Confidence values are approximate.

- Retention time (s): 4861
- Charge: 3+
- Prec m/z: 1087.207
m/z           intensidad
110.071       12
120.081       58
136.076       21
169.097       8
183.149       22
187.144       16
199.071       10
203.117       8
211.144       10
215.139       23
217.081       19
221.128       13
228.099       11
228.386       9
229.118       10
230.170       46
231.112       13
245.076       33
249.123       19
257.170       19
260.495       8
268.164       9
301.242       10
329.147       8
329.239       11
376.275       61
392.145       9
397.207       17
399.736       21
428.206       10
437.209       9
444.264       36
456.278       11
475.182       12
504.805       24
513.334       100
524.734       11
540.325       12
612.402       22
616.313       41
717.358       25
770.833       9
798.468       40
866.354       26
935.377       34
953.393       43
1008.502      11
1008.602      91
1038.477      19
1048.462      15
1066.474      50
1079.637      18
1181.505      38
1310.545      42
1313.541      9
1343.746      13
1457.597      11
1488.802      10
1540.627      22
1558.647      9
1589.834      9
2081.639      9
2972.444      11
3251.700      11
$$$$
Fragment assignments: 376.275 [y1]; 513.334 [y2]; 257.170 [y2²⁺]; 612.402 [y3]; 798.468 [y5]; 399.736 [y5²⁺]; 456.278 [y6²⁺]; 1008.602 [y7]; 504.805 [y7²⁺]; 1079.637 [y8]; 540.325 [y8²⁺]; 1343.746 [y10]; 329.239 [b1]; 444.264 [b2]; 616.313 [b4]; 717.358 [b5]; 866.354 [b6]; 953.393 [b7]; 1066.474 [b8]; 1181.505 [b9]; 1310.545 [b10]; 1457.597 [b11]; 1558.647 [b12]; 935.377 [b7-H2O]; 1048.462 [b8-H2O]; 1540.627 [b12-H2O]; 301.242 [a1]; 1038.477 [a8]; 169.097 [int. AP]; 183.149 [int. PI-CO]; 187.144 [int. TI-CO]; 199.071 [int. DT-H2O]; 211.144 [int. PI]; 215.139 [int. TI]; 217.081 [int. DT]; 221.128 [int. FT-CO]; 229.118 [int. LN[+0.9840]]; 231.112 [int. FT-H2O]; 245.076 [int. N[+0.9840]E]; 249.123 [int. FT]; 268.164 [int. PIG]; 392.145 [int. N[+0.9840]EF]; 397.207 [int. PIGE]; 110.071 [Imm-H]; 120.081 [Imm-F]; 136.076 [Imm-Y]; 230.170 [cleaved tag]
Proposed peptides: {"[+229.1629]-VDGDTC[+45.9877]SLN[+0.9840]EFTITGSTYAPIGEVHK[+229.1629]": "almost certain, 99%"}
Monoisotopic mass: 3258.5830 Da
Matched intensity: 88%
Backbone bonds with an ion: 19 of 25
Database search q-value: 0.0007
Order not fixed by the main ion series: G3-D4, I13-S16, T17-Y18, G22-E23

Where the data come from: The material is from Oryctolagus cuniculus. Conditions of this sample: strain: New Zealand White; material: left ventricular myocardium; tmt channels: daunorubicin-treated and saline control, 3 animals each. Proteins were proteolysed with trypsin. How were the spectra acquired? On Q Exactive, using HCD.